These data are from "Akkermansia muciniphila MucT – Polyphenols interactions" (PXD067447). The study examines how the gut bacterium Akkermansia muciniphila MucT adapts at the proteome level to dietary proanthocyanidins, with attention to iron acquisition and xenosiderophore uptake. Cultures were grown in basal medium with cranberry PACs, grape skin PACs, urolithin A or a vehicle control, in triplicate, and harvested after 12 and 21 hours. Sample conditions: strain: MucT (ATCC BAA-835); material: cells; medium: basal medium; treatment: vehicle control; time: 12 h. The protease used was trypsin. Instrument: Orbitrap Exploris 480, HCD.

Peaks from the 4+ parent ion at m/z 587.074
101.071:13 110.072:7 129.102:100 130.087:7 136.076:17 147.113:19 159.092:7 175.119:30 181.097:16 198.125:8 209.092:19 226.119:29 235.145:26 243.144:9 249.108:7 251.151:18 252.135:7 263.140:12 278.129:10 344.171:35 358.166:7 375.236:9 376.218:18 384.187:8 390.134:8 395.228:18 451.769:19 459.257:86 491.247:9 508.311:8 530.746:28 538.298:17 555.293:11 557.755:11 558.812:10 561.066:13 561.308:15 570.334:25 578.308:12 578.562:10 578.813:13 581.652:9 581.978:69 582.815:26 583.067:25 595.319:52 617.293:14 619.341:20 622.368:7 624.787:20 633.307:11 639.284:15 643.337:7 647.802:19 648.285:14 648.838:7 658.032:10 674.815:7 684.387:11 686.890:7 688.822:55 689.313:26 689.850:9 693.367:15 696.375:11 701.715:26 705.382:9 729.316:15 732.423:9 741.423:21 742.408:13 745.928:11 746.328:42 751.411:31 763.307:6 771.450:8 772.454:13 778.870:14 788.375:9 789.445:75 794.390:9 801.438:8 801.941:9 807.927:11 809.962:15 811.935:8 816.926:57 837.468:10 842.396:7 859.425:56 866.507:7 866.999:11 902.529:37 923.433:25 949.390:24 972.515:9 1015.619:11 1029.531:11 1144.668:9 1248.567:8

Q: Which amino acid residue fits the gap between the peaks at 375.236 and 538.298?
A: A difference of 163.062 is observed; it matches tyrosine (Y), residue mass 163.063.

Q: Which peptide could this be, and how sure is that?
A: NKDQQIQLGRDIVNKGYTVR
Match confidence: confident, 99%

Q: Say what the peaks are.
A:
595.319 y5
175.119 y1
226.119 b2-NH3
582.815 y10++
701.715 y18+++
136.076 imm(Y)
538.298 y4
809.962 y14++
101.071 imm(Q)
696.375 b12-H2O++
745.928 y13++
837.468 y7
705.382 b12++
243.144 b2
801.941 y14-NH3++ isotope
375.236 y3
811.935 b14++
801.438 y14-NH3++
866.507 y15++
648.838 b11++
Further peaks fit a co-eluting peptide: KMEEVEIIGIKDTQK [z=3] - y1 147.113, y3 376.218, y4 491.247, b5 617.293, y5 619.341, y6 732.423, y7 789.445, b7 859.425, y8 902.529, y9 1015.619, b9 1029.531